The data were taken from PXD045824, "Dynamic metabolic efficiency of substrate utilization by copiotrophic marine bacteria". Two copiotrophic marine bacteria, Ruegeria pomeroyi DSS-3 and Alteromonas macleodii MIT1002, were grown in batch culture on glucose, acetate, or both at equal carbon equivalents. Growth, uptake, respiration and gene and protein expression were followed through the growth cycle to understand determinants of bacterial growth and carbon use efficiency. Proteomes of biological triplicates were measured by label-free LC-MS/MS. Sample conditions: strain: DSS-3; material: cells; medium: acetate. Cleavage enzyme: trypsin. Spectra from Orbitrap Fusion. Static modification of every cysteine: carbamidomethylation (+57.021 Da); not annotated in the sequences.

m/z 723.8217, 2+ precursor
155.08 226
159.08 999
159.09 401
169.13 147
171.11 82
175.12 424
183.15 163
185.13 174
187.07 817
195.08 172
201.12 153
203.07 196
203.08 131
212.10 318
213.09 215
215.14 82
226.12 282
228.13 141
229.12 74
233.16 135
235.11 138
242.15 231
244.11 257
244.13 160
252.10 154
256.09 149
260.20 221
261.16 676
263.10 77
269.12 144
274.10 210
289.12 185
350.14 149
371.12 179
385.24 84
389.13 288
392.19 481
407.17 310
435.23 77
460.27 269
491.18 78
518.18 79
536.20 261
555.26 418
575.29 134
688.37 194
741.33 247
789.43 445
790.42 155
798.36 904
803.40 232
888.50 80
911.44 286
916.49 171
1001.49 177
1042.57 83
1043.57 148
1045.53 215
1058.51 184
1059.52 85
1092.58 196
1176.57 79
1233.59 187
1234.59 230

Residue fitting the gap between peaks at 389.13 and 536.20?
With a residue mass of 147.07, phenylalanine (F) matches the gap of 147.07.

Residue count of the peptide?
The peptide is 12 residues long.

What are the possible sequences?
DASDFIGWYMNK
P(correct): 0.99

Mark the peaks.
| m/z | ion |
|---|---|
| 159.08 | a2+ |
| 159.09 | imm W |
| 171.11 | int IG |
| 187.07 | b2+ |
| 203.07 | int SD |
| 235.11 | int DF-CO |
| 244.13 | y2-NH3+ |
| 256.09 | b3-H2O+ |
| 261.16 | y2+ |
| 263.10 | int DF |
| 274.10 | b3+ |
| 350.14 | int SDF |
| 371.12 | b4-H2O+ |
| 389.13 | b4+ |
| 392.19 | y3+ |
| 407.17 | int GWY |
| 518.18 | b5-H2O+ |
| 536.20 | b5+ |
| 555.26 | y4+ |
| 741.33 | y5+ |
| 798.36 | y6+ |
| 911.44 | y7+ |
| 1058.51 | y8+ |
Further peaks fit a co-eluting peptide: NPGMELDLDWVR, 2+, precursor 722.85. Ions: y1+ 175.12, b2+ 212.10, b3+ 269.12, y4+ 575.29, y5+ 688.37, y6+ 803.40, y7+ 916.49, y8+ 1045.53, y9+ 1176.57, y10+ 1233.59